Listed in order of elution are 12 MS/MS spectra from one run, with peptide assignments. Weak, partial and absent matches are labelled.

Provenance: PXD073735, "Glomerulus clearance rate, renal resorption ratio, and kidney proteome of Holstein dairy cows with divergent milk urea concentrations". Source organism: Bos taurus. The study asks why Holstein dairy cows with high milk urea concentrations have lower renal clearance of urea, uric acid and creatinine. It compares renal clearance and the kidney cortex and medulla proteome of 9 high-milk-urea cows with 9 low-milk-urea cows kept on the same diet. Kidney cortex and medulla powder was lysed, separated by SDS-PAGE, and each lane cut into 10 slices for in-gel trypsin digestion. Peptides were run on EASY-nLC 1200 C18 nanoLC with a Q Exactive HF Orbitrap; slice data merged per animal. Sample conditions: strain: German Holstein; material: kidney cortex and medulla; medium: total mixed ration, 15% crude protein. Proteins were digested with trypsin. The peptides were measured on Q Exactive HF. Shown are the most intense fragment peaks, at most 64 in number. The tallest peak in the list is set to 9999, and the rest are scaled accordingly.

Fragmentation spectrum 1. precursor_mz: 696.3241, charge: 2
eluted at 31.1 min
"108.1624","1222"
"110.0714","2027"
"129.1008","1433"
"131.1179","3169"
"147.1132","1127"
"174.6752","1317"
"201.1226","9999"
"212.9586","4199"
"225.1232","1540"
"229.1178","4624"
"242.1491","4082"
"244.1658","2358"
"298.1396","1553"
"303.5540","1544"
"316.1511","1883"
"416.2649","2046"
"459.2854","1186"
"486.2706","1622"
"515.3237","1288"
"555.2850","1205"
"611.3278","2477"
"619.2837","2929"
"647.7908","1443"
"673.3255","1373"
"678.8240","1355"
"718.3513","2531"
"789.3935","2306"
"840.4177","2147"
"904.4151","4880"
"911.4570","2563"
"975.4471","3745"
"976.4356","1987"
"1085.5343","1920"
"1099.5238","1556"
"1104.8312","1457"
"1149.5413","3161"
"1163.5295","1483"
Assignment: DLSTADAVM[+15.9949]NNPK 0.99
Organism: Bos taurus
Measured neutral mass: 1390.634 Da
Annotation: 129.1008 [y1-H2O], 147.1132 [y1], 201.1226 [a2], 229.1178 [b2], 244.1658 [y2], 298.1396 [b3-H2O], 316.1511 [b3], 555.2850 [y5-CH4SO], 619.2837 [y5], 718.3513 [y6], 789.3935 [y7], 840.4177 [y8-CH4SO], 904.4151 [y8], 911.4570 [y9-CH4SO], 975.4471 [y9], 1163.5295 [y11]

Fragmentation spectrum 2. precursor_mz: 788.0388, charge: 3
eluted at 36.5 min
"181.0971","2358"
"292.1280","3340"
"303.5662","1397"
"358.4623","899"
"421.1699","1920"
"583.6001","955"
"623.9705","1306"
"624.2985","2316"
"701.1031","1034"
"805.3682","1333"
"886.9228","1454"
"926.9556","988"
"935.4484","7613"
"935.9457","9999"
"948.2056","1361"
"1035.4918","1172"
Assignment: YQEAPPSVANSTGPHAASC[+71.0371]FGAK isolated at M+1 0.60
Measured neutral mass: 2361.095 Da (M+1 peak)
Annotation: 292.1280 [b2], 421.1699 [b3], 886.9228 [y18 2+], 935.4484 [y19 2+], 935.9457 [y19 2+ isotope], 1035.4918 [y21 2+]

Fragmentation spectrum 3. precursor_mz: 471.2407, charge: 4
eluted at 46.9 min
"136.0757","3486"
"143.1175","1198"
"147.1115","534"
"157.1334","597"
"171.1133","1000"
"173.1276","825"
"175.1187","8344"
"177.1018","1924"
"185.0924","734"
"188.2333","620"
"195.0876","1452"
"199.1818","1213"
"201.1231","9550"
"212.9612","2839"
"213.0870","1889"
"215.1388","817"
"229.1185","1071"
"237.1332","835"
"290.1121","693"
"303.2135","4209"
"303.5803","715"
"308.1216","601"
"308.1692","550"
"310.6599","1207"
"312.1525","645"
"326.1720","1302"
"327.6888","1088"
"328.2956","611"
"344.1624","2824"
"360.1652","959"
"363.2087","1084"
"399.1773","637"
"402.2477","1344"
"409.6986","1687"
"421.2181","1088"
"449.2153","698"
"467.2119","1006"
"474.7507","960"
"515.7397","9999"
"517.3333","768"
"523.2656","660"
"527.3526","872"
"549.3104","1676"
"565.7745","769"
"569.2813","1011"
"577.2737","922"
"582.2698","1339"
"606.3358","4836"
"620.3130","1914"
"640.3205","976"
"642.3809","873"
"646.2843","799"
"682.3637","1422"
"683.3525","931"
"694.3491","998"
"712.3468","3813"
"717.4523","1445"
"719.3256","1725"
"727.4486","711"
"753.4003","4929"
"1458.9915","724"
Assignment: GFGHIGIAVPDVHGAC[+47.9847]KR 0.85
Measured neutral mass: 1880.934 Da
Annotation: 175.1187 [y1], 177.1018 [a2], 303.2135 [y2], 308.1692 [internal GHI], 312.1525 [internal VPD], 344.1624 [y9 3+], 360.1652 [y6 2+], 399.1773 [b4], 409.6986 [y7 2+], 449.2153 [internal PDVH], 467.2119 [y8 2+], 515.7397 [y9 2+], 569.2813 [b6], 577.2737 [internal PDVHGA], 582.2698 [y5], 682.3637 [b7], 719.3256 [y6], 753.4003 [b8]

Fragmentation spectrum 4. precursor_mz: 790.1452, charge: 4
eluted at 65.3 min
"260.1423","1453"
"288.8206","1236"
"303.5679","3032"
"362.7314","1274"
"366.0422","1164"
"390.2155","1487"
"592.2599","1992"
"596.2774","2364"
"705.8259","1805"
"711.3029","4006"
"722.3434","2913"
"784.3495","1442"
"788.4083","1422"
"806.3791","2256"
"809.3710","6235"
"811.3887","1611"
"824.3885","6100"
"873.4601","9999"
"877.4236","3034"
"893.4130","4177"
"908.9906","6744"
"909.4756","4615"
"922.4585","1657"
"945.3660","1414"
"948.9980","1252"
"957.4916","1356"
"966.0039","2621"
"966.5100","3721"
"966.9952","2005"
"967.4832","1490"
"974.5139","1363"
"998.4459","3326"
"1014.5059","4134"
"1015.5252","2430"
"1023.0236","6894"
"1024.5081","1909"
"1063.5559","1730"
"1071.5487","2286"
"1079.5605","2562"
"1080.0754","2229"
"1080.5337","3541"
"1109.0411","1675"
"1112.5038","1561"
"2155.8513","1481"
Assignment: SQHSGVDIC[+71.0371]INNAGLARPDTLLSGSTSGWK isolated at M+2 0.90
Organism: Bos taurus
Measured neutral mass: 3156.552 Da (M+2 peak)
Annotation: 390.2155 [y3], 596.2774 [b6], 705.8259 [b13 2+], 711.3029 [b7], 722.3434 [y7], 788.4083 [y15 2+], 806.3791 [b8-H2O], 809.3710 [y8], 824.3885 [b8], 873.4601 [y17 2+], 908.9906 [y18 2+], 922.4585 [y9], 957.4916 [y19-NH3 2+], 966.0039 [y19 2+], 966.5100 [y19 2+ isotope], 998.4459 [b9], 1014.5059 [y20-NH3 2+], 1023.0236 [y20 2+], 1079.5605 [y21 2+], 1109.0411 [b21-NH3 2+]

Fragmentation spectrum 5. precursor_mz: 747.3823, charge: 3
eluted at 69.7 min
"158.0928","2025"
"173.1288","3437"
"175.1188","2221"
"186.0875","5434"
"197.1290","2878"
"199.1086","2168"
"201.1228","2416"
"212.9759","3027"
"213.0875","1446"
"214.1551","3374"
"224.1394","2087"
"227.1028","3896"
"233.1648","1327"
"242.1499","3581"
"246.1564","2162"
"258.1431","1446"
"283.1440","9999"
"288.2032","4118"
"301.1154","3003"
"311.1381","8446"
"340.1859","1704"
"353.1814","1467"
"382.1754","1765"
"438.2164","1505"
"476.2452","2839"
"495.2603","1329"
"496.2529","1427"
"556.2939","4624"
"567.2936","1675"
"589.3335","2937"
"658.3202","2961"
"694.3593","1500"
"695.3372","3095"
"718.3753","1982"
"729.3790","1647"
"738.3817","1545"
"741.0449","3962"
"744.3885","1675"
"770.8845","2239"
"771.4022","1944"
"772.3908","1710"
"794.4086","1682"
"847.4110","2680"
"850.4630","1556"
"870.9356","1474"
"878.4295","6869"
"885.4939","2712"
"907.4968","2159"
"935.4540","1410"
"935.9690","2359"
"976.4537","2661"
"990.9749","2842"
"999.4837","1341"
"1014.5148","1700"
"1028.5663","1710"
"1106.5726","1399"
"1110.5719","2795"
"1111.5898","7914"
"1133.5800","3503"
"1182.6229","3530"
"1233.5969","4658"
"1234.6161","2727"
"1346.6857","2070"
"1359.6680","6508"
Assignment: QLQESLGHLGSLEEELTEAR isolated at M+1 0.99
Organism: Bos taurus
Measured neutral mass: 2239.125 Da (M+1 peak)
Annotation: 158.0928 [y1-NH3], 175.1188 [y1], 214.1551 [a2], 224.1394 [b2-H2O], 242.1499 [b2], 246.1564 [y2], 258.1431 [internal SLG], 353.1814 [b3-NH3], 438.2164 [b8-H2O 2+], 476.2452 [y4], 495.2603 [b9-NH3 2+], 567.2936 [b11-NH3 2+], 589.3335 [y5], 718.3753 [y6], 738.3817 [b7-H2O], 741.0449 [p-H2O 3+], 770.8845 [y14 2+], 847.4110 [y7], 870.9356 [y16 2+], 935.4540 [y17 2+], 976.4537 [y8], 990.9749 [y18-NH3 2+], 999.4837 [y18 2+], 1133.5800 [b11-NH3], 1233.5969 [y11], 1346.6857 [y12]

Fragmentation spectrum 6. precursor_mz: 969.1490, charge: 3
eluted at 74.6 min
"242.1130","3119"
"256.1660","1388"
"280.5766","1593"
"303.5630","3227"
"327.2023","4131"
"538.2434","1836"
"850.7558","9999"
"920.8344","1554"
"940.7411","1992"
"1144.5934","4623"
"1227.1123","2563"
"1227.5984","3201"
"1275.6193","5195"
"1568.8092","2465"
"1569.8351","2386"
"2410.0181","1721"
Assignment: SGPLPPGSWDDNLPEVVGGEGDKEALLR isolated at M+1 0.60
Measured neutral mass: 2904.425 Da (M+1 peak)
Annotation: 242.1130 [b3], 256.1660 [internal VVG], 1144.5934 [y11], 1227.1123 [y23 2+], 1275.6193 [y24 2+], 1568.8092 [y15]

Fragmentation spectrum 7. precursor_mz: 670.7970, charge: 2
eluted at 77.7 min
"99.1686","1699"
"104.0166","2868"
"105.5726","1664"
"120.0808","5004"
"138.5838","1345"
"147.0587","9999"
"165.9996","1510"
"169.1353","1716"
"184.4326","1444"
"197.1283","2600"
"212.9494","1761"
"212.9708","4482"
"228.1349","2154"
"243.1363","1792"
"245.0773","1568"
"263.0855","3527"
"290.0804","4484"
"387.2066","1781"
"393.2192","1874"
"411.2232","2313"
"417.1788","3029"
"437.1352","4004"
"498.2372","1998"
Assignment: EIC[+71.0371]VLAGFC[+71.0371]DE 0.75
Measured neutral mass: 1339.579 Da
Annotation: 120.0808 [imm F], 243.1363 [b2], 245.0773 [y2-H2O], 263.0855 [y2], 387.2066 [internal IC[+71.0371]V], 417.1788 [b3], 437.1352 [y3], 498.2372 [b4-H2O]

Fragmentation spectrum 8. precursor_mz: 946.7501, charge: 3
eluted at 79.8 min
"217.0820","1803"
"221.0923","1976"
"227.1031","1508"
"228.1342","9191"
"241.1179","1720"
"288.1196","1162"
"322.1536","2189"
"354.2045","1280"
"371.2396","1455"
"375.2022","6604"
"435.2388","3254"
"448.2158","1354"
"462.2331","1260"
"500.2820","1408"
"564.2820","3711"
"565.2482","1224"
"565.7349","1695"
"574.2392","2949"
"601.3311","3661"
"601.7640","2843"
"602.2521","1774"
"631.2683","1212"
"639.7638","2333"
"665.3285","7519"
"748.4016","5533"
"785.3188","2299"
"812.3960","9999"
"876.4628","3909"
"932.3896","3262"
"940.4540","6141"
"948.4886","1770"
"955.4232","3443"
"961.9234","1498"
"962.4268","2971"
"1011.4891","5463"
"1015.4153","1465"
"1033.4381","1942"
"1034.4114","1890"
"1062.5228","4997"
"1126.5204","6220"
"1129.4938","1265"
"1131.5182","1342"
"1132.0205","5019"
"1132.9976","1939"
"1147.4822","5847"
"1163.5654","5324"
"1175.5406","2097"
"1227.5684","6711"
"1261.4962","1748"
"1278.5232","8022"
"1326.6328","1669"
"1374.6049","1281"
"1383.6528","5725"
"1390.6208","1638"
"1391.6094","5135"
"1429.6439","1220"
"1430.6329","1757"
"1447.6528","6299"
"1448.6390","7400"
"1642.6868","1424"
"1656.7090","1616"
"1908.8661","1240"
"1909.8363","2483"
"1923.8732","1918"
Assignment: LDW[+31.9898]SHNFTNMLGYTDAQFTELM[+15.9949]R 0.80
Measured neutral mass: 2837.228 Da
Annotation: 217.0820 [internal TD], 221.0923 [internal GY], 288.1196 [internal TDA], 322.1536 [y2], 371.2396 [y3-CH4SO], 435.2388 [y3], 448.2158 [internal AQFT], 500.2820 [y4-CH4SO], 564.2820 [y4], 565.7349 [b9-NH3 2+], 574.2392 [b9 2+], 601.3311 [y5-CH4SO], 639.7638 [b10 2+], 665.3285 [y5], 748.4016 [y6-CH4SO], 785.3188 [b6], 812.3960 [y6], 876.4628 [y7-CH4SO], 932.3896 [b7], 940.4540 [y7], 1011.4891 [y8], 1033.4381 [b8], 1062.5228 [y9-CH4SO], 1126.5204 [y9], 1147.4822 [b9], 1163.5654 [y10-CH4SO], 1227.5684 [y10], 1261.4962 [b10-NH3], 1278.5232 [b10], 1326.6328 [y11-CH4SO], 1383.6528 [y12-CH4SO], 1390.6208 [y11], 1391.6094 [b11], 1429.6439 [y12-H2O], 1447.6528 [y12], 1448.6390 [b12]

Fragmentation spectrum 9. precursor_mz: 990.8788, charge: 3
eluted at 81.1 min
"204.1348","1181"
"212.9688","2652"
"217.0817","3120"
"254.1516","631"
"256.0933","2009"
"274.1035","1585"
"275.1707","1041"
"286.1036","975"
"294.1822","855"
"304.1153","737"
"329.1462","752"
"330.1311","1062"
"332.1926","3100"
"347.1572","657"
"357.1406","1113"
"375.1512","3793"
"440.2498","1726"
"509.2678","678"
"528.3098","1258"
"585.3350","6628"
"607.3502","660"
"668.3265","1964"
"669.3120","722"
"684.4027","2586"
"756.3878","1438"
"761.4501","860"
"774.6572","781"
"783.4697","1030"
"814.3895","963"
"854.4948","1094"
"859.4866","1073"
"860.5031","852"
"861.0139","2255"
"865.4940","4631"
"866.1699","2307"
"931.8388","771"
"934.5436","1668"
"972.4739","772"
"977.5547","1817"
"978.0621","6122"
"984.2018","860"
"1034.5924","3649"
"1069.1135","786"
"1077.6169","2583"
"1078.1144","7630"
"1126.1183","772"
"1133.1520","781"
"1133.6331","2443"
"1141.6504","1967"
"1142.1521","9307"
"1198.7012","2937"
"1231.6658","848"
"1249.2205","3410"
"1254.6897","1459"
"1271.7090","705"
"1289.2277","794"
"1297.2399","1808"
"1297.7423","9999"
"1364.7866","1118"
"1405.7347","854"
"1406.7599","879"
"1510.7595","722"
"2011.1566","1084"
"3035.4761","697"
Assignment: ASDTPTLQSLSFTVRPGELLAVVGPVGAGK isolated at M+3 0.90
Organism: Bos taurus
Measured neutral mass: 2969.615 Da (M+3 peak)
Annotation: 204.1348 [y2], 254.1516 [internal VGP], 256.0933 [b3-H2O], 274.1035 [b3], 275.1707 [y3], 286.1036 [internal SDT-H2O], 304.1153 [internal SDT], 332.1926 [y4], 347.1572 [a4], 357.1406 [b4-H2O], 375.1512 [b4], 440.2498 [internal PTLQ], 528.3098 [y6], 585.3350 [y7], 668.3265 [b7-H2O], 684.4027 [y8], 783.4697 [y9], 814.3895 [b8], 860.5031 [y18 2+], 977.5547 [y20 2+], 978.0621 [y20 2+ isotope], 984.2018 [p-NH3 3+], 1069.1135 [y22-NH3 2+], 1077.6169 [y22 2+], 1078.1144 [y22 2+ isotope], 1141.6504 [y23 2+], 1142.1521 [y23 2+ isotope], 1297.2399 [y26 2+], 1297.7423 [y26 2+ isotope]

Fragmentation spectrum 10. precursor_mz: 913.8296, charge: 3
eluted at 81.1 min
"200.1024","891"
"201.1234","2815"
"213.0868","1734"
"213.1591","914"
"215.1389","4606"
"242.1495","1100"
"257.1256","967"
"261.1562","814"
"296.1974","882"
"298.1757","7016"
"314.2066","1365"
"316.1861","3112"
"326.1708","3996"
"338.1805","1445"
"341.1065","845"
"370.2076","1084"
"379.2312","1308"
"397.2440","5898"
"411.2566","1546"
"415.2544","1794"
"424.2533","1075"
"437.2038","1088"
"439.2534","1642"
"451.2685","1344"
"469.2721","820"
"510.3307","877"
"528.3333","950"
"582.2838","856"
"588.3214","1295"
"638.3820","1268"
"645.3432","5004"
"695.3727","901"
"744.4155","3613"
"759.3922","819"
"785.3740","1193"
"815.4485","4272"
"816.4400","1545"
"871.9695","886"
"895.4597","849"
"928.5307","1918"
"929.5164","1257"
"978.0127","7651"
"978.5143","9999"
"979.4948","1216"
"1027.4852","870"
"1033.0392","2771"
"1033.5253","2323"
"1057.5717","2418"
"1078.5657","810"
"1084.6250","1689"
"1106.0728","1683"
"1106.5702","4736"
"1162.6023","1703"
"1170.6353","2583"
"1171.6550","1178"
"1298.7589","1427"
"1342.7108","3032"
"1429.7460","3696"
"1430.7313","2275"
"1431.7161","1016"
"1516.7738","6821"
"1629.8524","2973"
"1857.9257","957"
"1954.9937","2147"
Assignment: TLTVLGAQPDLLSSGDLELAVGHLYR isolated at M+1 0.99
Organism: Bos taurus
Measured neutral mass: 2738.467 Da (M+1 peak)
Annotation: 200.1024 [internal AQ], 201.1234 [internal TV], 213.0868 [internal PD], 213.1591 [internal VL], 215.1389 [b2], 242.1495 [internal LGA], 257.1256 [internal GAQ], 296.1974 [internal LTV-H2O], 298.1757 [b3-H2O], 314.2066 [internal LTV], 316.1861 [b3], 326.1708 [internal PDL], 338.1805 [y2], 370.2076 [internal LGAQ], 397.2440 [b4-H2O], 415.2544 [b4], 439.2534 [internal PDLL], 451.2685 [y3], 510.3307 [b5-H2O], 528.3333 [b5], 588.3214 [y4], 638.3820 [b7-H2O], 645.3432 [y5], 744.4155 [y6], 815.4485 [y7], 871.9695 [y16 2+], 928.5307 [y8], 978.0127 [y18 2+], 978.5143 [b10-H2O], 979.4948 [b10-NH3], 1033.0392 [y19-H2O 2+], 1033.5253 [y19-NH3 2+], 1057.5717 [y9], 1106.0728 [y21 2+], 1106.5702 [y21 2+ isotope], 1162.6023 [y22 2+], 1342.7108 [y12], 1429.7460 [y13], 1516.7738 [y14], 1629.8524 [y15], 1954.9937 [y18]

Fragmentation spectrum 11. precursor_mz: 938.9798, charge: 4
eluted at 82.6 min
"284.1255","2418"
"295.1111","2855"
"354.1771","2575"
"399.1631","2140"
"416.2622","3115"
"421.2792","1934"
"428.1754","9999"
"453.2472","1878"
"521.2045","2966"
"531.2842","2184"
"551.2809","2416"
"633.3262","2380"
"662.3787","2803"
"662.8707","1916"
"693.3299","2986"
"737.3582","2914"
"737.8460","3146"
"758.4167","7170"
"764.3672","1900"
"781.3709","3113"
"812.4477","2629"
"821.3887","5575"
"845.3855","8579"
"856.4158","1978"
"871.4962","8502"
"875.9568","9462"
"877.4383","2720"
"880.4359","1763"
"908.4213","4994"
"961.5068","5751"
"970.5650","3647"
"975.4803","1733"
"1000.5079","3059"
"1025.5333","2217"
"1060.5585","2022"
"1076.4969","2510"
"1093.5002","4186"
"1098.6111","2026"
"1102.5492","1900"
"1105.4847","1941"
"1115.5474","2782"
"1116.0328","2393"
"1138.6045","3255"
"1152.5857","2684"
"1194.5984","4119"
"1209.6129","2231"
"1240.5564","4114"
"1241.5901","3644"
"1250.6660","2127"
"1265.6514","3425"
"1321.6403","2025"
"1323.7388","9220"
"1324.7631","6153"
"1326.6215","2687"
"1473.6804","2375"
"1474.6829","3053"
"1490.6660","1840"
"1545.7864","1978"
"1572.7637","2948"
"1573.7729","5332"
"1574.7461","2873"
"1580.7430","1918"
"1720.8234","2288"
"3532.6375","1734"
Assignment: FM[+15.9949]PEPNLPPLLLYDSGSLPSGADPQQVINIDQLR isolated at M+2 0.90
Organism: Bos taurus
Measured neutral mass: 3751.890 Da (M+2 peak)
Annotation: 284.1255 [internal ADP], 295.1111 [b2], 354.1771 [internal PQQ], 416.2622 [y3], 421.2792 [internal LPPL], 428.1754 [internal PSGAD], 453.2472 [internal PQQV], 521.2045 [b4], 531.2842 [y4], 551.2809 [internal PEPNL], 662.3787 [y11 2+], 758.4167 [y6], 845.3855 [b7], 871.4962 [y7], 875.9568 [y16 2+], 970.5650 [y8], 1098.6111 [y9], 1152.5857 [b10], 1265.6514 [b11], 1323.7388 [y11]

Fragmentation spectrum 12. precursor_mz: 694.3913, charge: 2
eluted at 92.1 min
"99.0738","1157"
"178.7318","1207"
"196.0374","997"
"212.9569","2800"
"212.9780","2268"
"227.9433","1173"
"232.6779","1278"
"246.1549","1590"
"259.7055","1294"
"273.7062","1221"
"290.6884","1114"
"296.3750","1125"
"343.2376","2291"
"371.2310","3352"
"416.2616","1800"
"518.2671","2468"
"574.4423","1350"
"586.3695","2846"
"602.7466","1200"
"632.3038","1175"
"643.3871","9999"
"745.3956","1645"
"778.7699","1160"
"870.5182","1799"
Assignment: RTLM[+15.9949]NLGGLAVAR 0.50
Measured neutral mass: 1386.768 Da
Annotation: 246.1549 [y2], 416.2616 [y4], 518.2671 [b4], 586.3695 [y6], 643.3871 [y7], 745.3956 [b6], 870.5182 [y9]